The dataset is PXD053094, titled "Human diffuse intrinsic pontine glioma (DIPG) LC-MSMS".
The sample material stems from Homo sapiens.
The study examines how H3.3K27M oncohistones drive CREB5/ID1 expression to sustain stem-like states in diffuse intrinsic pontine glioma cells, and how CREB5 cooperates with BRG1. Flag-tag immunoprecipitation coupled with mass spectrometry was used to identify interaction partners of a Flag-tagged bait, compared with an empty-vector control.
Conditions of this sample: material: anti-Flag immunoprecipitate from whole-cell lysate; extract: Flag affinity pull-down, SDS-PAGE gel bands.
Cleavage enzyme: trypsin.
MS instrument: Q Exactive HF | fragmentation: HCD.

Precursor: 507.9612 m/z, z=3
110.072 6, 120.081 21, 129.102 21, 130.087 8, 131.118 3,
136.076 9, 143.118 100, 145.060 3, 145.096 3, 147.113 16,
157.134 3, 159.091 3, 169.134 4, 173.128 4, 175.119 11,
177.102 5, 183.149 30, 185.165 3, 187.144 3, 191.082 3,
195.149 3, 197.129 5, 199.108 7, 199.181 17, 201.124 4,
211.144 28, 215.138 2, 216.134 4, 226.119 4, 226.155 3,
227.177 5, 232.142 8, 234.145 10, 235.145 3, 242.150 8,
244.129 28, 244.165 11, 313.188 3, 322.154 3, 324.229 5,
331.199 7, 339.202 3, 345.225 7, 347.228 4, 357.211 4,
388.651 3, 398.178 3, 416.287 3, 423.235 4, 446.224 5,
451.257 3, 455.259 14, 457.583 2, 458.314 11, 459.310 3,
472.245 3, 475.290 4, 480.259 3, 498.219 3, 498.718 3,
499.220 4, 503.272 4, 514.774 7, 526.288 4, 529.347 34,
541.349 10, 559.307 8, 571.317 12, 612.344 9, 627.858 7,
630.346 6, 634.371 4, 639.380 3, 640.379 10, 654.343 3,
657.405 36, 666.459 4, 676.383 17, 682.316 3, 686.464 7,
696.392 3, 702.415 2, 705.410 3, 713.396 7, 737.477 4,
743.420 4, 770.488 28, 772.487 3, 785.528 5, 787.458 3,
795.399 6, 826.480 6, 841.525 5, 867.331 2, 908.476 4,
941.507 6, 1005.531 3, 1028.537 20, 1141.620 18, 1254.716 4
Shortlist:
- [Carbamidomethyl]-IPLLSDLTHQISK	high
Mods: carbamidomethylation on the N-terminus
Monoisotopic mass: 1520.8562 Da
Cleavages seen: 12 of 12
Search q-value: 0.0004
Protein: Peroxiredoxin-4 (PRDX4, Q13162)
Protein positions: 174-186
Organism: Homo sapiens
Precursor neutral mass: 1520.862 Da
Residues the ladder does not order: none
Marked peaks: 147.113 [y1], 234.145 [y2], 347.228 [y3], 475.290 [y4], 612.344 [y5], 713.396 [y6], 826.480 [y7], 941.507 [y8], 1028.537 [y9], 514.774 [y9²⁺], 1141.620 [y10], 571.317 [y10²⁺], 1254.716 [y11], 627.858 [y11²⁺], 676.383 [y12²⁺], 451.257 [y12³⁺], 696.392 [b6], 129.102 [y1-H2O], 130.087 [y1-NH3], 216.134 [y2-H2O], 143.118 [a1], 324.229 [PLL internal], 480.259 [LTHQ internal], 526.288 [PLLSD internal], 110.072 [immonium H]